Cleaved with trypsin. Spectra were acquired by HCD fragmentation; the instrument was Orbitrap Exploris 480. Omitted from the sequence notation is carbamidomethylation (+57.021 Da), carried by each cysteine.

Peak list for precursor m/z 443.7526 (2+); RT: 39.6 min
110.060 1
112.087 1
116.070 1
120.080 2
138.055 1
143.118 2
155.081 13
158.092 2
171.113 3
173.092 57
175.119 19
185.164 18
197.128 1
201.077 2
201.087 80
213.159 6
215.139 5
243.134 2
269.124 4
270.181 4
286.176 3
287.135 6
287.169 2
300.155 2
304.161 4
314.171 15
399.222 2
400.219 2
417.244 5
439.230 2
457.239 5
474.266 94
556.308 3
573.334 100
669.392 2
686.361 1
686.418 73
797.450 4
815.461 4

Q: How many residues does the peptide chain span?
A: The peptide has 8 residues.

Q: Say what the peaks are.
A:
175.119	y1
304.161	y2
417.244	y3
474.266	y4
573.334	y5
287.169	y5^2
686.418	y6
815.461	y7
201.087	b2
314.171	b3
158.092	y1-NH3
287.135	y2-NH3
400.219	y3-NH3
457.239	y4-NH3
556.308	y5-NH3
669.392	y6-NH3
797.450	y7-H2O
173.092	a2
286.176	a3
143.118	int GL-CO
171.113	int GL
185.164	int IV-CO
213.159	int IV
215.139	int EI-CO
243.134	int EI
270.181	int IVG
300.155	int GLE
399.222	int EIVG
112.087	imm. R-NH3

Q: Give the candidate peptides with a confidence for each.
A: AEIVGLER
Probability correct: 99%